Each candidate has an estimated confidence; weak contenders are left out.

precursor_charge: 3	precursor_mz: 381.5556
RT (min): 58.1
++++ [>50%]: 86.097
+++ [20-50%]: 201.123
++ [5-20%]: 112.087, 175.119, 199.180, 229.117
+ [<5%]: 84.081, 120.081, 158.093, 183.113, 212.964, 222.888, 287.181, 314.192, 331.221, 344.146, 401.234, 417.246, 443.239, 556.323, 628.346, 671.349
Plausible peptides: {"VEDLLRELR": "90%", "IIDIDLERR": "5%"}
Modifications: none; Calculated monoisotopic mass: 1141.6455 Da; Intensity explained: 83%; From protein: 2-amino-4-hydroxy-6-hydroxymethyldihydropteridine diphosphokinase (NS220_05320, A0A147EZY0); Neutral mass: 1141.645 Da; Residues the ladder does not order: V1-E2, E7-L8
Fragment assignments, assuming the first:
y1 175.119
y3 417.246
y4 2+ 287.181
b2 229.117
b3 344.146
y1-NH3 158.093
y4-NH3 556.323
a2 201.123
imm. L/I 86.097
imm. R-NH3 112.087

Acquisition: This one is from Microbacterium sp. LEw-1055. Experimental condition: strain: Viu22. The protease used was trypsin. The instrument used was Q Exactive HF.